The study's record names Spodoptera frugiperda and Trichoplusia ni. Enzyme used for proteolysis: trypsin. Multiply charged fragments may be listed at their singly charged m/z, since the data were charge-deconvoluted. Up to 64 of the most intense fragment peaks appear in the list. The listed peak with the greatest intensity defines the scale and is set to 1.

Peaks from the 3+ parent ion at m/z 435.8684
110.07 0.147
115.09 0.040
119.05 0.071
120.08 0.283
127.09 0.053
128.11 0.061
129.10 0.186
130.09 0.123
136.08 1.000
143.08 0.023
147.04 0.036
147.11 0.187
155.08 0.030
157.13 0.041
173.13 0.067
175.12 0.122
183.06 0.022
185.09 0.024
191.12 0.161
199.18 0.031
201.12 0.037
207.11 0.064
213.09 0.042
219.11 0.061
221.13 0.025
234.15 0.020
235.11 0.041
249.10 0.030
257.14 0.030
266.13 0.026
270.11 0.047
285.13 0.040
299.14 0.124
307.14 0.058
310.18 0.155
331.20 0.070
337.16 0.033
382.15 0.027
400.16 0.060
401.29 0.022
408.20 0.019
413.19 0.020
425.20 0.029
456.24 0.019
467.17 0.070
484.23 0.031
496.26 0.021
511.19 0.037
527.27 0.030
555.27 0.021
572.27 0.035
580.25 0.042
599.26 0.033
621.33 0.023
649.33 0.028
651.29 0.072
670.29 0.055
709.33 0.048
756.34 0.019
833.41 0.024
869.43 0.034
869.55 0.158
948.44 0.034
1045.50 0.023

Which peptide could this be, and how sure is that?
YYAAQHFDYK
Confidence: almost certain, 98%

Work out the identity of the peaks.
110.07 H immonium | 115.09 AA-CO internal | 120.08 F immonium | 129.10 y1-H2O | 130.09 y1-NH3 | 136.08 Y immonium | 143.08 AA internal | 147.11 y1 | 207.11 YA-CO internal | 235.11 YA internal | 257.14 HF-CO internal | 266.13 QH internal | 285.13 HF internal | 299.14 a2 | 310.18 y2 | 337.16 AQH internal | 400.16 HFD internal | 408.20 AAQH internal | 413.19 QHF internal | 425.20 y3 | 484.23 AQHF internal | 572.27 y4 | 709.33 y5